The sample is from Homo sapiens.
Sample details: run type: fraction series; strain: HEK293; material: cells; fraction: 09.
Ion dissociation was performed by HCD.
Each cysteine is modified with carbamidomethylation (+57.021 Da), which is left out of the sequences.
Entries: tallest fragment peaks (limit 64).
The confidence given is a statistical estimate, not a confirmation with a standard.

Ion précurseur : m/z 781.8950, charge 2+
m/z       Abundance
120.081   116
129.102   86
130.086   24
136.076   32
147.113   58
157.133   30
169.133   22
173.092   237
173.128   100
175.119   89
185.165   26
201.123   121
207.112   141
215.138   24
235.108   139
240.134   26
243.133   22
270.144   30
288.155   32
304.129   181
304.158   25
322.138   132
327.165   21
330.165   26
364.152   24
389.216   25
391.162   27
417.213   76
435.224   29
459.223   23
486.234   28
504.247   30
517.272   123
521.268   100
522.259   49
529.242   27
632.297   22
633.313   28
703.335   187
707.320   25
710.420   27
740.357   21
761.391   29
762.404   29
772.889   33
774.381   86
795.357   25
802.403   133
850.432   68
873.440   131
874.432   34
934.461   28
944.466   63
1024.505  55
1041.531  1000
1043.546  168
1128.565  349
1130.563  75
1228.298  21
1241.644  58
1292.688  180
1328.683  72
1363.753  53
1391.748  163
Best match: SFSLSPAAVADNVER
Confidence: 99%
Other contenders: none found
Modified residues: none
Monoisotopic mass: 1561.7736 Da
Error: +1.2 ppm
Share of listed intensity explained: 68%
Cleavages seen: 12 of 14
Taxon: Homo sapiens
Neutral mass: 1561.775 Da
Labelled peaks:
1041.531  y10
1128.565  y11
703.335  y6
304.129  b3-H2O
207.112  a2
235.108  b2
802.403  y7
322.138  b3
873.440  y8
517.272  y4
201.123  int. SL
120.081  F immonium
521.268  y10^2+
173.128  int. SL-CO
175.119  y1
417.213  b4-H2O
1328.683  y13
944.466  y9
1241.644  y12
1024.505  y10-NH3
522.259  b5
772.889  precursor-H2O^2+
288.155  int. SLS
270.144  int. SLS-H2O
504.247  b5-H2O
435.224  b4
761.391  b8
240.134  int. PAA
304.158  y2
632.297  y5
327.165  int. SPAA